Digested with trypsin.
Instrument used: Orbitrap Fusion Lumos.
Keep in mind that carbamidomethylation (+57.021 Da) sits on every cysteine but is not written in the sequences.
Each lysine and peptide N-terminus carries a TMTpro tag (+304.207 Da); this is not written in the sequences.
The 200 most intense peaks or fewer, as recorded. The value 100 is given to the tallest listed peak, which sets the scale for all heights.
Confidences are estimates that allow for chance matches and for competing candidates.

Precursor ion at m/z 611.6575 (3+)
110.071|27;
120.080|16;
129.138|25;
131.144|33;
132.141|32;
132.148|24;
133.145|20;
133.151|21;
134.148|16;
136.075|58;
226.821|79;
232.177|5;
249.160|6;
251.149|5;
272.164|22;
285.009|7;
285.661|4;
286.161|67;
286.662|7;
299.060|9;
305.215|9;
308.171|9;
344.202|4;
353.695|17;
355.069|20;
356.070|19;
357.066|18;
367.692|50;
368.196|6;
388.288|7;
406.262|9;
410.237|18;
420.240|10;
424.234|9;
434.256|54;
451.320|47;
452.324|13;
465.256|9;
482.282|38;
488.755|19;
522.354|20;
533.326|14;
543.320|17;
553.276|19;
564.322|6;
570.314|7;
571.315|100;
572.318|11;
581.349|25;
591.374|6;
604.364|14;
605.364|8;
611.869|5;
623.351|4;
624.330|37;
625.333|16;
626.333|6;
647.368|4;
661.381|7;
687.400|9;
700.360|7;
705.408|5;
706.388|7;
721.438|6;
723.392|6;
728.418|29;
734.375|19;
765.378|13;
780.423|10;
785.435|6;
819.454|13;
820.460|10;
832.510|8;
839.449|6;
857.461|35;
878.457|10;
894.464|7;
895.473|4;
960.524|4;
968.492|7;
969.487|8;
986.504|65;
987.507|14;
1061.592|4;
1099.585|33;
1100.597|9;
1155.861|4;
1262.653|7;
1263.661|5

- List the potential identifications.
    EHYIEEFVGHLR | very high, 99%

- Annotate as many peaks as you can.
  482.28 y(4), 581.35 y(5), 728.42 y(6), 857.46 y(7), 986.50 y(8), 1099.59 y(9), 1262.65 y(10), 700.36 y(11)++, 434.26 b(1), 571.32 b(2), 286.16 b(2)++, 734.38 b(3), 367.69 b(3)++, 424.23 b(4)++, 488.76 b(5)++, 553.28 b(6)++, 465.26 y(4)-NH3, 564.32 y(5)-NH3, 839.45 y(7)-H2O, 968.49 y(8)-H2O, 406.26 a(1), 543.32 a(2), 706.39 a(3), 251.15 int HL, 308.17 int GHL, 110.07 imm(H), 120.08 imm(F), 136.08 imm(Y), 305.22 intact tag, 129.14 tag reporter, 131.14 tag reporter, 132.14 tag reporter, 132.15 tag reporter, 133.15 tag reporter, 133.15 tag reporter, 134.15 tag reporter, 286.66 b(2)++ isotope, 368.20 b(3)++ isotope, 572.32 b(2) isotope, 969.49 y(8)-H2O isotope, 987.51 y(8) isotope, 1100.60 y(9) isotope, 1263.66 y(10) isotope

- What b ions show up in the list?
  b1, b2, b3, b4, b5 and b6.

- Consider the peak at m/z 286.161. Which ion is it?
  Identity of m/z 286.161: b(2)++ - the first 2 residues (EH), charge 2+.

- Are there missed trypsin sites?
  No missed sites.

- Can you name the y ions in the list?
  y4, y5, y6, y7, y8, y9, y10 and y11.